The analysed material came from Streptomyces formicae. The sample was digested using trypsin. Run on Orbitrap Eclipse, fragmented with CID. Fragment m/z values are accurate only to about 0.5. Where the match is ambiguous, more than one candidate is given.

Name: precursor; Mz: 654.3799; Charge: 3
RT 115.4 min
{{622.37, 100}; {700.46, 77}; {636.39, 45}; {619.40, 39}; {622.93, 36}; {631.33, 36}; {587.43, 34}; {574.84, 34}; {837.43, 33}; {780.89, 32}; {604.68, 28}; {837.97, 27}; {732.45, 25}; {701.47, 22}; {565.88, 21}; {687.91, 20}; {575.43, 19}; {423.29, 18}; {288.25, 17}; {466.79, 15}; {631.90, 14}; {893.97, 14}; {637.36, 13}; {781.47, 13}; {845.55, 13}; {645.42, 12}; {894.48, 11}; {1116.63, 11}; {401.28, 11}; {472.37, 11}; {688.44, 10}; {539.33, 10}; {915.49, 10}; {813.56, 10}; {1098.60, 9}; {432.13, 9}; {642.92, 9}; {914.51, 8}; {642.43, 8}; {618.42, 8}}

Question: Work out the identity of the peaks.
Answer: y2 = 288.25, y3 = 401.28, y4 = 472.37, y5 = 587.43, y6 = 700.46, y7 = 813.56, y10 = 1116.63, b4 = 732.45, b5 = 845.55, b5(2+) = 423.29, b6(2+) = 466.79, b8(2+) = 574.84, b9(2+) = 631.33, b10(2+) = 687.91, b12(2+) = 780.89, b13(2+) = 837.43, b14(2+) = 893.97, b6-NH3 = 915.49, b8-H2O(2+) = 565.88, b9-H2O(2+) = 622.37, y8 or b6-H2O = 914.51, y6 13C = 701.47

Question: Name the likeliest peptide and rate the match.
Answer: (tmtpro)-IADQISDTILDALLR
Estimated confidence: 99%
Competing matches: none

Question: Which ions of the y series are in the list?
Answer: y2, y3, y4, y5, y6, y7 and y10.

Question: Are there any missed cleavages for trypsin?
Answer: Zero.

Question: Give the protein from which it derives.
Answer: S-adenosylmethionine synthase (metK, A0A291Q450), residues 19 to 33.

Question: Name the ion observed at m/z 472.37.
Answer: m/z 472.37 = y4; the last 4 residues (ALLR), charge 1+.